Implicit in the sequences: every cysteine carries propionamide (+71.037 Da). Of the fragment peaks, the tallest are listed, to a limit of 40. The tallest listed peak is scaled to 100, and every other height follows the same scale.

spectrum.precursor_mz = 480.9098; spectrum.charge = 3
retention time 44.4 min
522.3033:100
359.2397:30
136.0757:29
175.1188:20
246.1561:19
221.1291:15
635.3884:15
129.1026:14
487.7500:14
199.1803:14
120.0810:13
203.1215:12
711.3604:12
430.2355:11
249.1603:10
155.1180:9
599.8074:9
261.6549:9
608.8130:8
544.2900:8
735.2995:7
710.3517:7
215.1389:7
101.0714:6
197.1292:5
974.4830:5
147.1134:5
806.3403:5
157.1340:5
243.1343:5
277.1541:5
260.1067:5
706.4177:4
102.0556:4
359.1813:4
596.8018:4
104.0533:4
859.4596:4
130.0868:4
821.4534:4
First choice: VMQSSSDAIYLAR
Confidence: almost certain
Elemental formula: C61H101N17O21S; Monoisotopic mass: 1439.7079 Da; Backbone bonds with an ion: 7 of 12; From protein: 3-ketoacyl-CoA thiolase, mitochondrial (ACAA2, Q3T0R7); Protein's organism: Bos taurus; Measured neutral mass: 1439.708 Da; Cleavage: one end was not made by the enzyme
Fragment ions: 101.0714 (imm. Q), 104.0533 (imm. M), 136.0757 (imm. Y), 175.1188 (y1), 203.1215 (a2), 246.1561 (y2), 249.1603 (IY-CO internal), 260.1067 (MQ internal), 261.6549 (y4(2+)), 277.1541 (IY internal), 359.2397 (y3), 522.3033 (y4), 596.8018 (y11-H2O(2+)), 635.3884 (y5), 706.4177 (y6), 735.2995 (b7), 806.3403 (b8), 821.4534 (y7)

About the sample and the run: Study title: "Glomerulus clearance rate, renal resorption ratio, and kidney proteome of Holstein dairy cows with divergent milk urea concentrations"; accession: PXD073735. The sample derives from Bos taurus. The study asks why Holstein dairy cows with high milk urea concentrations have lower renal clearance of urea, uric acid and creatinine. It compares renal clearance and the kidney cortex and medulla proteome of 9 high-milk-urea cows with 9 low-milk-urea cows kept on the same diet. Recorded for this sample: strain: German Holstein; material: kidney cortex and medulla; medium: total mixed ration, 15% crude protein. The digestion used trypsin. The instrument used was Q Exactive HF.